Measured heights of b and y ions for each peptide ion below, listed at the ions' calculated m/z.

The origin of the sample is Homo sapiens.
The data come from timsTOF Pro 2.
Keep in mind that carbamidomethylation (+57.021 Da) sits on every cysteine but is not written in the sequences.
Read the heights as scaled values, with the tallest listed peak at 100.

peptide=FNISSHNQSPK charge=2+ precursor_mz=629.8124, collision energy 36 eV
• 262.119 36 "b2"
• 331.198 72 "y3"
• 375.203 41 "b3"
• 459.256 62 "y4"
• 573.299 100 "y5"
• 710.358 38 "y6"
• 797.390 31 "y7"
• 884.422 75 "y8"
• 928.427 31 "b8"
• 997.506 76 "y9"

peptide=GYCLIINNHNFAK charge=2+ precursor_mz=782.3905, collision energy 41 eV
• 381.123 42 "b3"
• 479.261 40 "y4"
• 494.207 29 "b4"
• 607.291 30 "b5"
• 616.320 47 "y5"
• 720.375 37 "b6"
• 730.363 34 "y6"
• 844.406 73 "y7"
• 957.490 100 "y8"
• 1070.574 15 "y9"
• 1183.658 29 "y10"

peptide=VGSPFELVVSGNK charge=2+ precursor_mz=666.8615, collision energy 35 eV
• 405.209 61 "y4"
• 504.278 64 "y5"
• 603.346 100 "y6"
• 716.430 98 "y7"
• 829.445 47 "b8"
• 845.473 43 "y8"
• 928.514 65 "b9"
• 992.541 44 "y9"
• 1089.594 43 "y10"
• 1233.647 57 "y12"

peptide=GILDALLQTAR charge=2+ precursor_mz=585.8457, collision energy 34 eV
• 246.156 55 "y2"
• 347.204 49 "y3"
• 399.224 34 "b4"
• 470.261 28 "b5"
• 475.262 100 "y4"
• 583.345 24 "b6"
• 588.346 85 "y5"
• 701.430 51 "y6"
• 772.468 52 "y7"
• 887.495 77 "y8"
• 1000.579 46 "y9"

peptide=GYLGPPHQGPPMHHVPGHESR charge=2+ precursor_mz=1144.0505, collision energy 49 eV
• 682.327 100 "y6"
• 850.421 22 "b8"
• 907.442 75 "b9"
• 918.454 29 "y8"
• 1055.513 11 "y9"
• 1283.606 41 "y11"

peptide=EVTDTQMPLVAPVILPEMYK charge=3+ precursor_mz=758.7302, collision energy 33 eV
• 147.113 5 "y1"
• 545.304 100 "y9^2+"
• 667.312 54 "y5"
• 674.299 60 "b6"
• 805.340 33 "b7"
• 893.480 35 "y7"
• 992.549 51 "y8"
• 1015.477 34 "b9"
• 1023.536 58 "y18^2+"
• 1089.601 39 "y9"
• 1160.638 32 "y10"
• 1185.582 13 "b11"

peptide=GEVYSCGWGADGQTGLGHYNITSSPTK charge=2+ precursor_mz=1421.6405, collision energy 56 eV
• 345.213 60 "y3"
• 519.277 56 "y5"
• 733.409 33 "y7"
• 847.452 100 "y8"
• 1010.515 37 "y9"
• 1182.452 20 "b11"
• 1204.596 25 "y11"
• 1468.580 36 "b14"
• 1660.829 5 "y16"

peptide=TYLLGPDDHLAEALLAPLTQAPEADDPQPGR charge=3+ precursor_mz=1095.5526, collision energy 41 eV
• 329.193 65 "y3"
• 457.252 29 "y4"
• 491.286 36 "b4"
• 541.249 27 "y10^2+"
• 548.308 12 "b5"
• 554.305 69 "y5"
• 576.768 60 "y11^2+"
• 640.797 54 "y12^2+"
• 663.322 38 "b12^2+"
• 669.331 41 "y6"
• 698.841 100 "b13^2+"
• 755.383 63 "b14^2+"
• 784.358 41 "y7"
• 796.389 82 "y15^2+"
• 811.925 49 "b15^2+"
• 831.908 35 "y16^2+"
• 847.443 83 "b16^2+"
• 888.450 40 "y17^2+"
• 1003.036 34 "b19^2+"
• 1045.032 37 "y20^2+"
• 1067.065 25 "b20^2+"
• 1081.491 49 "y10"
• 1102.583 41 "b21^2+"
• 1152.528 34 "y11"
• 1263.135 44 "y24^2+"
• 1280.587 29 "y12"
• 1308.663 61 "b25^2+"
• 1381.634 27 "y13"
• 1397.686 46 "y27^2+"
• 1509.758 41 "b14"
• 1591.771 20 "y15"
• 1622.842 23 "b15"

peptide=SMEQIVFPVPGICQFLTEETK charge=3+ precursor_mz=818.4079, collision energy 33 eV
• 476.181 62 "b4"
• 506.246 57 "y4"
• 589.265 63 "b5"
• 607.293 41 "y5"
• 634.813 77 "y10^2+"
• 688.333 100 "b6"
• 711.850 88 "y12^2+"
• 720.377 56 "y6"
• 835.402 40 "b7"
• 867.446 30 "y7"
• 883.445 65 "y15^2+"
• 995.504 29 "y8"
• 1031.523 57 "b9"
• 1155.535 48 "y9"
• 1185.597 37 "b11"
• 1422.693 35 "y12"